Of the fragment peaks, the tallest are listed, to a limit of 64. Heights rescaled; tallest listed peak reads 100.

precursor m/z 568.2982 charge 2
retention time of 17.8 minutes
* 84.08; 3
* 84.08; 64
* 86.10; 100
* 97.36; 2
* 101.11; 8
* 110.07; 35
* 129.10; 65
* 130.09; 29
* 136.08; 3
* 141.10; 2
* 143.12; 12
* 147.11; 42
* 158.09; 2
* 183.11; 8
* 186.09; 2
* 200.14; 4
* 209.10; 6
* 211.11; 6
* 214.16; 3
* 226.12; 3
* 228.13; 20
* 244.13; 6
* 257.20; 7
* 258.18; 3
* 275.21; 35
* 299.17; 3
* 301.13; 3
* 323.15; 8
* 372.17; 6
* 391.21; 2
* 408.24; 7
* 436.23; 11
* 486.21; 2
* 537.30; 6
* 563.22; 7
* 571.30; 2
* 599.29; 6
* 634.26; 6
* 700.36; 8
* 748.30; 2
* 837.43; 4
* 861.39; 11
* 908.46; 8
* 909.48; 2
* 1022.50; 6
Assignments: 147.11 is y1; 275.21 is y2; 537.30 is y4; 700.36 is y5; 837.43 is y6; 908.46 is y7; 1022.50 is y8; 228.13 is b2; 299.17 is b3; 436.23 is b4; 599.29 is b5; 861.39 is b7; 129.10 is y1-18; 130.09 is y1-17; 257.20 is y2-18; 258.18 is y2-17; 211.11 is b2-17; 200.14 is a2; 408.24 is a4; 571.30 is a5; 158.09 is int. NA-28; 186.09 is int. NA; 209.10 is int. AH; 244.13 is int. DK; 301.13 is int. HY; 323.15 is int. NAH; 372.17 is int. AHY; 486.21 is int. NAHY; 563.22 is int. HYFD; 84.08 is Imm-K-17; 86.10 is Imm-L/I; 101.11 is Imm-K; 110.07 is Imm-H; 136.08 is Imm-Y
Top hit: INAHYFDKK (very strong)
PTMs: none
Formula: C53H78N14O14
Theoretical neutral mass: 1134.5822 Da
Error: -0.3 ppm
Backbone bonds with an ion: 7 of 8
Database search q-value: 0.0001
Residues the ladder does not order: F6-D7

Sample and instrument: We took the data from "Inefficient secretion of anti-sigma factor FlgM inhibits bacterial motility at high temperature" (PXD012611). Sample source (organism): Escherichia coli. Conditions of this sample: run type: fraction series; material: cells; pool: peptides of all growth temperatures (37°C and 42°C); extract: high pH reversed-phase peptide fraction. The protease here was trypsin. Data acquired on Q Exactive.